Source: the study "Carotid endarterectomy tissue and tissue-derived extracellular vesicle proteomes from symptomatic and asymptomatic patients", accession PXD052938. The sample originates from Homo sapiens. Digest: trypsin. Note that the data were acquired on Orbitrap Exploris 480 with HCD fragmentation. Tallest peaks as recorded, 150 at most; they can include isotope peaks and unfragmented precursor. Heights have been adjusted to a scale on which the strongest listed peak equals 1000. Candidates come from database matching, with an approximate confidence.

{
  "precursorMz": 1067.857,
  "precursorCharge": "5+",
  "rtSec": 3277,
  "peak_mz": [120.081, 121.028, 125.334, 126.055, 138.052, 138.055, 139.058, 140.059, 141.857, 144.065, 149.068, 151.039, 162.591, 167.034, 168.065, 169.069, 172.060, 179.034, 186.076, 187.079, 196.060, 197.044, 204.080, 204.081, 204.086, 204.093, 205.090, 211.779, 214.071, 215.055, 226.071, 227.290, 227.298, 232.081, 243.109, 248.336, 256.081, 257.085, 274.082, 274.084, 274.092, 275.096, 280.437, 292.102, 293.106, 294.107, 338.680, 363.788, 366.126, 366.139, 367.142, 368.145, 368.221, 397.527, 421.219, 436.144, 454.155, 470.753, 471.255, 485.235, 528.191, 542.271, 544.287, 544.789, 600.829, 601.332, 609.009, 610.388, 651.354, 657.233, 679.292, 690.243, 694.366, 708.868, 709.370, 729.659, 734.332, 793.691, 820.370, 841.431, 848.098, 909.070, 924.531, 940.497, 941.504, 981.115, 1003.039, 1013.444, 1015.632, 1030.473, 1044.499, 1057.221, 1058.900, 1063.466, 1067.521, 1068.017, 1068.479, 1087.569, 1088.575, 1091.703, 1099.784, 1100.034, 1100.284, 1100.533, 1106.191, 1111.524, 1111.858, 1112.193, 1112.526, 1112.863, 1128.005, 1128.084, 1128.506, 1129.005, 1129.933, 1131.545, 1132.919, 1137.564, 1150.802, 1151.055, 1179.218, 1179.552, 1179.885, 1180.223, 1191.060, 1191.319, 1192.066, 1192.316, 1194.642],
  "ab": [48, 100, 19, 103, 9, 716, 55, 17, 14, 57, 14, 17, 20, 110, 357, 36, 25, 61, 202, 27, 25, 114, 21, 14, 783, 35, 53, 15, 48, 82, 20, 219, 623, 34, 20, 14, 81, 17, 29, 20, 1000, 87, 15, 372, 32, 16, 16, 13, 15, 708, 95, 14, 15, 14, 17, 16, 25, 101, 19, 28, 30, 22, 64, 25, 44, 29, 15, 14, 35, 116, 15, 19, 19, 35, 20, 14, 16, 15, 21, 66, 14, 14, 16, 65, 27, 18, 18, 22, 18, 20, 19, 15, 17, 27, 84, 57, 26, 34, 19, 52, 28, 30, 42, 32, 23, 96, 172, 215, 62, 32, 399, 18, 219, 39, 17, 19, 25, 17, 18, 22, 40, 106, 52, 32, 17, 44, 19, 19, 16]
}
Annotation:
  694.37 b6
  841.43 b7 +F
  421.22 b7^2
  940.50 b8 +V
  470.75 b8^2
  1087.57 b9 +F
  544.29 b9^2
  600.83 b10^2 +L
  651.35 b11^2 +T
  708.87 b12^2 +D
  1013.44 y19-17^2
  338.68 b6-18^2
  138.06 HexNAc fragment oxonium
  144.07 HexNAc fragment oxonium
  168.07 HexNAc-2H2O oxonium
  186.08 HexNAc-H2O oxonium
  204.09 HexNAc oxonium
  274.09 NeuAc-H2O oxonium
  292.10 NeuAc oxonium
  366.14 HexHexNAc oxonium
  528.19 Hex2HexNAc oxonium
  657.23 HexHexNAcNeuAc oxonium
  1111.52 Y1^3
  1179.22 Y2^3
  120.08 immonium F
  139.06 HexNAc fragment oxonium+i
  169.07 HexNAc-2H2O oxonium+i
  187.08 HexNAc-H2O oxonium+i
  205.09 HexNAc oxonium+i
  275.10 NeuAc-H2O oxonium+i
  293.11 NeuAc oxonium+i
  367.14 HexHexNAc oxonium+i
  368.15 HexHexNAc oxonium+2i
  471.26 b8^2+i
  544.79 b9^2+i
  601.33 b10^2+i
  709.37 b12^2+i
  941.50 b8+i
  1088.58 b9+i
  1111.86 Y1^3+i
  1112.19 Y1^3+2i
  1112.53 Y1^3+3i
  1179.55 Y2^3+i
  1179.89 Y2^3+2i
  1180.22 Y2^3+3i
Sequence: RHAELSFVFLTDGVTGN[Glycan:HexNAc4Hex5NeuAc2]DSLHESAHSM[Oxidation]R at M+1 [good]
Modified residues: an N-glycan of composition HexNAc4Hex5NeuAc2 on N17 and oxidation on M27; Chemical formula: C217H341N47O106S; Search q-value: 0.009; Species: Homo sapiens; Observed mass: 5334.249 Da (M+1 peak); Residues whose order the peaks leave open: R1-S6, G13-R28